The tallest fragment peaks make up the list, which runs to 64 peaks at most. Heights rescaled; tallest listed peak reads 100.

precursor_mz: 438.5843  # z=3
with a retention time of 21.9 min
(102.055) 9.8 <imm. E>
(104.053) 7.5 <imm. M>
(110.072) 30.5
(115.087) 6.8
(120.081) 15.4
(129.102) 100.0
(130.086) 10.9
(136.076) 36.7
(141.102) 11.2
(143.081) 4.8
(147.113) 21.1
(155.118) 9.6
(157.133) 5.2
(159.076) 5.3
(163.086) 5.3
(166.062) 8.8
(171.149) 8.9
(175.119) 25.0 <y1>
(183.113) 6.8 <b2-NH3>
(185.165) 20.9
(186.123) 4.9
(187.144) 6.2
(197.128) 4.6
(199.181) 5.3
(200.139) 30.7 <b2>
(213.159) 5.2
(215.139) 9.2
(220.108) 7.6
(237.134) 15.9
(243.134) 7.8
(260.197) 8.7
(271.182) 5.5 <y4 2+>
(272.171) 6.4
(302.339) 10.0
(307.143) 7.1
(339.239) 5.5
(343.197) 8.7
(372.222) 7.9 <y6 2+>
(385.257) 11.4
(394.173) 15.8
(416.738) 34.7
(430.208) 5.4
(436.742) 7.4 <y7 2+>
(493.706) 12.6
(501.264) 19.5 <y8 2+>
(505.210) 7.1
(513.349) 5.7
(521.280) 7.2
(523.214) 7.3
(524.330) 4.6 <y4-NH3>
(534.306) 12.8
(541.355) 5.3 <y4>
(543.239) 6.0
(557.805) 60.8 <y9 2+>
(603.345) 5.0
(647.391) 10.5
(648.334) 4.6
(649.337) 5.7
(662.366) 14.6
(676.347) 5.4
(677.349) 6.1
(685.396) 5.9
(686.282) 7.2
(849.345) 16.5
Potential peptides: {"AKLEEAMPIRR": "99%"}
Modifications: none; Formula: C56H100N18O16S; Monoisotopic mass: 1312.7285 Da; Matched intensity: 23%; Bond coverage: 6 of 10; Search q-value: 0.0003; From protein: 40S ribosomal protein S3 (QR46_4390, A0A132NNJ7); Protein's organism: Giardia duodenalis; Order not fixed by the main ion series: A1-K2, A6-M7, P8-R10

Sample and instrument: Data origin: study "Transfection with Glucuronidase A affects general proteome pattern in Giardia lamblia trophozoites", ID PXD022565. Taxon: Giardia duodenalis assemblage B. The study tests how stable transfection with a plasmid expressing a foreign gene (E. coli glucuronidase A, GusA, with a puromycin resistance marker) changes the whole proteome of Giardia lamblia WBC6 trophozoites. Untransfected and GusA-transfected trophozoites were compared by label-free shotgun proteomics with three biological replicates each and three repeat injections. Sample details: strain: WBC6; material: trophozoites; genotype: wild type (untransfected); medium: modified TYI-S-33. Proteins were digested with trypsin. Data were collected with HCD fragmentation on Q Exactive HF.